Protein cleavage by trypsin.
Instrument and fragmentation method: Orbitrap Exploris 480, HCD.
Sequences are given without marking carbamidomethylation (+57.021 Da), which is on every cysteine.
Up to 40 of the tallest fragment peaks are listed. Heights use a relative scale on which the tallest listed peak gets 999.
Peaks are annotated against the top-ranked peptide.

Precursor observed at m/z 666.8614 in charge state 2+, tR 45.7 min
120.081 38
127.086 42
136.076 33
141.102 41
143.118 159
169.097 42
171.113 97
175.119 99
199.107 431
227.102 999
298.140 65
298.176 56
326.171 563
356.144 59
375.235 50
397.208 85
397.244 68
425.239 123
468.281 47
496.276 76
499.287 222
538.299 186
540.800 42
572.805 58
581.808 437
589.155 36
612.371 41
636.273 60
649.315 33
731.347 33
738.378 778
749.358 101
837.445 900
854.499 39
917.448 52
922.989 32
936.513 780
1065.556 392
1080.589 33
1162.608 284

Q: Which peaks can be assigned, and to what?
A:
mz,ion
175.119,y1 +R
375.235,y3 +TV
538.299,y4 +Y
738.378,y6 +AE
837.445,y7 +V
936.513,y8 +V
1065.556,y9 +E
1162.608,y10 +P
581.808,y10^2
171.113,b2 +VA
397.208,b4 +PE
496.276,b5 +V
572.805,y10-H2O^2
143.118,a2
468.281,a5
141.102,AP-CO internal
169.097,AP internal
199.107,PE-CO internal
227.102,PE internal
298.140,APE internal
326.171,PEV internal
425.239,PEVV internal
136.076,Y immonium

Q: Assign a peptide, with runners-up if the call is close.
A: VAPEVVAEYTVR
Reliability: secure